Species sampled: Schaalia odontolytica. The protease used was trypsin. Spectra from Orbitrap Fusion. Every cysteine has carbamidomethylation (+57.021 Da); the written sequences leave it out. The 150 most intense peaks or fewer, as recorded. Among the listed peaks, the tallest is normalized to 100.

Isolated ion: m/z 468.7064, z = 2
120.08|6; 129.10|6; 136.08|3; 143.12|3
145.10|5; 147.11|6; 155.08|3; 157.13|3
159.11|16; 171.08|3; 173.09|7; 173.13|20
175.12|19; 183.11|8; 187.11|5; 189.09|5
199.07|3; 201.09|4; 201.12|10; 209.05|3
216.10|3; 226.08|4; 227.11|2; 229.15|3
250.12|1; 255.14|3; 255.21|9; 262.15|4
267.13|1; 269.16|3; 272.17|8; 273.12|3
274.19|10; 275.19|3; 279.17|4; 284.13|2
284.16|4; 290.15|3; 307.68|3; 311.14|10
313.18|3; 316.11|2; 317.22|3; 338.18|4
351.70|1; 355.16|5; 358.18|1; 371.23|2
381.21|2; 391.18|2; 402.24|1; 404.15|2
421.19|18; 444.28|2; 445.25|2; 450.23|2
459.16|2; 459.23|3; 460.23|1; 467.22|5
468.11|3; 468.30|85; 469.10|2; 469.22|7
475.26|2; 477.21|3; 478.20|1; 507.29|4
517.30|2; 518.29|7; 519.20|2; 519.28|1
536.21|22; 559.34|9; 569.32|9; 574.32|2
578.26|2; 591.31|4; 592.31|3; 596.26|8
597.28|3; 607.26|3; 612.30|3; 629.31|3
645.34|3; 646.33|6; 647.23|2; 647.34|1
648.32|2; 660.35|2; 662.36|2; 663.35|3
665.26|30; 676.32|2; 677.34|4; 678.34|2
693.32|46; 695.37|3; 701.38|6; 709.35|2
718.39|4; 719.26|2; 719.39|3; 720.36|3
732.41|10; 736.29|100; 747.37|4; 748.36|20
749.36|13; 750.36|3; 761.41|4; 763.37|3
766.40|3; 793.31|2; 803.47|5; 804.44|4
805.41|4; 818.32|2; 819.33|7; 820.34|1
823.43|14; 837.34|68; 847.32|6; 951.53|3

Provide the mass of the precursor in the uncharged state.
Subtract 1.00728 from the m/z and multiply the result by 2: 935.398 Da.

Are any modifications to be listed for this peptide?
No.

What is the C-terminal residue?
Arginine, R.

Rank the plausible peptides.
VTAEDMDR
Reliability: 0.99

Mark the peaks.
175.12 is y1, 290.15 is y2, 421.19 is y3, 536.21 is y4, 665.26 is y5, 736.29 is y6, 837.34 is y7, 201.12 is b2, 273.12 is y2-NH3, 719.26 is y6-NH3, 819.33 is y7-H2O, 183.11 is b2-H2O, 173.13 is a2, 145.10 is TA-CO internal, 155.08 is TA-H2O internal, 173.09 is TA internal, 201.09 is AE internal, 316.11 is AED internal, 820.34 is y7-H2O+i

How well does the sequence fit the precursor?
The calculated m/z comes out at 468.7082, for an error of -3.8 ppm.

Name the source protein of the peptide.
Hypoxanthine phosphoribosyltransferase (APY09_04125, A0A0V8RZN4), residues 15 to 22 (other genes whose proteins hold it: 1).

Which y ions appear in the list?
y1, y2, y3, y4, y5, y6 and y7.

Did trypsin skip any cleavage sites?
No missed cleavages.